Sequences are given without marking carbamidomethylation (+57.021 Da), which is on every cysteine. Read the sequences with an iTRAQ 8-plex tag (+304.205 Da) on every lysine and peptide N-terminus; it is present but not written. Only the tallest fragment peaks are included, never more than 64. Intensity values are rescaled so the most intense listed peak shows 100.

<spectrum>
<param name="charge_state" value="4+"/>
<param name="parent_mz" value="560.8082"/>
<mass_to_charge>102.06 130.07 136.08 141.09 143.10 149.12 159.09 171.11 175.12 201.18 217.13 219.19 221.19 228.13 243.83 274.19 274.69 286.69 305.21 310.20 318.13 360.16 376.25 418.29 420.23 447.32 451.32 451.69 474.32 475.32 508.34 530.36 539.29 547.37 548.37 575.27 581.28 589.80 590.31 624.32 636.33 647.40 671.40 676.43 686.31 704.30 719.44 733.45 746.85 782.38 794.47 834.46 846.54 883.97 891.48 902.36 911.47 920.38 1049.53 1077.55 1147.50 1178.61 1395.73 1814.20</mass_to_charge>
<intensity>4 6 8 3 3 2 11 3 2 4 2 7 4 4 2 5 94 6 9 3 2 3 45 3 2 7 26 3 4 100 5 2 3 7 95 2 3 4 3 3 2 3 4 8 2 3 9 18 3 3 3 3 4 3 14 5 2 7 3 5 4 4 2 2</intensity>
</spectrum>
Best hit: AVPFN[Deamidated]GWTSELGGAPK
Match probability: 99%
Mods: deamidation on N5 | Mass error: -2.7 ppm | Backbone bonds with an ion: 13 of 15 | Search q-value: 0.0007 | From protein: ATP synthase subunit gamma, mitochondrial (PHATRDRAFT_18398, B7FTE2) | Residues the ladder does not order: P3-F4, S9-E10
Peaks accounted for:
ion	m/z
y1	451.32
y2	548.37
y2(2+)	274.69
y3(2+)	310.20
y4	676.43
y5	733.45
y6	846.54
b1	376.25
b2	475.32
b4	719.44
b5	834.46
b6	891.48
b7	1077.55
b8	1178.61
y2-18	530.36
a2	447.32
LG internal	171.11
LGG internal	228.13
TSE internal	318.13
PFN[Deamidated]GWT internal	704.30
Imm-E	102.06
Imm-W	159.09

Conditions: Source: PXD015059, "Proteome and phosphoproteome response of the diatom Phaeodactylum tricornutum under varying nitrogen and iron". Sample origin: Phaeodactylum tricornutum. Experimental condition: material: cells. Protein cleavage by trypsin. Instrument for these spectra: LTQ Orbitrap Velos.